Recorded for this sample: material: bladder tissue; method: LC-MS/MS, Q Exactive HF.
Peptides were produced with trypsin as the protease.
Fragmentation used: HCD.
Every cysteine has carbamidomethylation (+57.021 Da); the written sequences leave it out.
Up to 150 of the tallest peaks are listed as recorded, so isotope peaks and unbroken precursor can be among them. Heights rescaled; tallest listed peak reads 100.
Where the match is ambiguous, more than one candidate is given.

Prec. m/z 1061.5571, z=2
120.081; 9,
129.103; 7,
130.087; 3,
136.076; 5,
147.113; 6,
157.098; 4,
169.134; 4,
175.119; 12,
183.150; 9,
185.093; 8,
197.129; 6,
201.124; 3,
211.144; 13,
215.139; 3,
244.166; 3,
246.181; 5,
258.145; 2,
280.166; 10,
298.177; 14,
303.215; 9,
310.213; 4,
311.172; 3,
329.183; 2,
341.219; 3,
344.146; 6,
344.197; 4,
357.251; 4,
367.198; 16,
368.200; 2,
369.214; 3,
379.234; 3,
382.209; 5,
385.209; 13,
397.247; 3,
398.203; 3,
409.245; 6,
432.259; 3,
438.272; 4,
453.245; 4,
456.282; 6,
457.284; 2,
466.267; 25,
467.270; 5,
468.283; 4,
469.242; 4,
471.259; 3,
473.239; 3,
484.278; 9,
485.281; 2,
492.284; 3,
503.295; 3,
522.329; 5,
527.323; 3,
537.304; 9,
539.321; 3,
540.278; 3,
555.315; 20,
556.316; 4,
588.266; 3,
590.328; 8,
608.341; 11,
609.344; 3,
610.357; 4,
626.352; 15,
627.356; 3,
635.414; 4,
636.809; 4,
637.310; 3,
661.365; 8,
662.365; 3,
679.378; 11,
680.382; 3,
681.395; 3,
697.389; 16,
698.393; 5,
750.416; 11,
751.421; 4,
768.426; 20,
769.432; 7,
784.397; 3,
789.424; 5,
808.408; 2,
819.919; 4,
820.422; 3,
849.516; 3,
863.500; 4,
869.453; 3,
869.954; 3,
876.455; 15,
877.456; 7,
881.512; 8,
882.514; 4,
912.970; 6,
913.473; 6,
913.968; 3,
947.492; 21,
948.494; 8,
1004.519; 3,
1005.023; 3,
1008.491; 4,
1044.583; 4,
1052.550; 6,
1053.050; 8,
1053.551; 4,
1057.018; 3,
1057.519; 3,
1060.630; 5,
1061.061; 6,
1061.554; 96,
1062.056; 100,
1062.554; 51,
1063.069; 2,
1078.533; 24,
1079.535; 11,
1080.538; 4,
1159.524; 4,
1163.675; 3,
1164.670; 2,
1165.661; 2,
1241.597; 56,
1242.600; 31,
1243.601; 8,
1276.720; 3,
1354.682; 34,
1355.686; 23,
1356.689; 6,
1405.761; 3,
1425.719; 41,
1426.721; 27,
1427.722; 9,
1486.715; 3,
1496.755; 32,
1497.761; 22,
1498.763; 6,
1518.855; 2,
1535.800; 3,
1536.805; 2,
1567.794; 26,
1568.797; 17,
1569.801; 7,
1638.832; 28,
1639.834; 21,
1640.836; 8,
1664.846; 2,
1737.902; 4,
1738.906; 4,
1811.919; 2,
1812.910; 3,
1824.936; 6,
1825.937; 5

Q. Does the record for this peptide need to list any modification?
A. No modifications to list.

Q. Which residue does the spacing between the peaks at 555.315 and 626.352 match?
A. Spacing 71.037 -> alanine (A), residue mass 71.037.

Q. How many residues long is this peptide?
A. It contains 21 residues.

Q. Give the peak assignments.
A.
y1: 175.119
y2: 303.215
y3: 432.259
y4: 503.295
y5: 590.328
y6: 661.365
y7: 789.424
y8: 876.455
y9: 947.492
y10: 1078.533
y11: 1241.597
y12: 1354.682
y13: 1425.719
y14: 1496.755
y15: 1567.794
y15^2+: 784.397
y16: 1638.832
y16^2+: 819.919
y17: 1737.902
y17^2+: 869.453
y18: 1824.936
y18^2+: 912.970
b2: 185.093
b3: 298.177
b4: 385.209
b5: 484.278
b6: 555.315
b7: 626.352
b8: 697.389
b9: 768.426
b10: 881.512
b11: 1044.583
y4-18: 485.281
b3-18: 280.166
b4-18: 367.198
b5-18: 466.267
b6-18: 537.304
b7-18: 608.341
b8-18: 679.378
b9-18: 750.416
b10-18: 863.500
a2: 157.098
a5: 456.282
a6: 527.323
precursor-18^2+: 1052.550
precursor^2+: 1061.554
int(PI-28): 183.150
int(IS): 201.124
int(PI): 211.144
int(EK): 258.145
int(AEK-18): 311.172
int(AEK): 329.183
int(PISV): 397.247
int(PISVA): 468.283
int(PISVAA): 539.321
Y immonium: 136.076
b4-18 M+1: 368.200
a5 M+1: 457.284
b5-18 M+1: 467.270
b6 M+1: 556.316
b7-18 M+1: 609.344
b7 M+1: 627.356
y6 M+1: 662.365
b8-18 M+1: 680.382
b8 M+1: 698.393
b9-18 M+1: 751.421
b9 M+1: 769.432
y16^2+ M+1: 820.422
y17^2+ M+1: 869.954
y8 M+1: 877.456
b10 M+1: 882.514
y18^2+ M+1: 913.473
y18^2+ M+2: 913.968
y9 M+1: 948.494
precursor-18^2+ M+1: 1053.050
precursor-18^2+ M+2: 1053.551
precursor^2+ M+1: 1062.056
precursor^2+ M+2: 1062.554
y10 M+1: 1079.535
y10 M+2: 1080.538
y11 M+1: 1242.600
y11 M+2: 1243.601
y12 M+1: 1355.686
y12 M+2: 1356.689
y13 M+1: 1426.721
y13 M+2: 1427.722
y14 M+1: 1497.761
y14 M+2: 1498.763
y15 M+1: 1568.797
y15 M+2: 1569.801
y16 M+1: 1639.834
y16 M+2: 1640.836
y17 M+1: 1738.906
y18 M+1: 1825.937

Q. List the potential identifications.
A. SPISVAAAAIYMASQASAEKR - 99%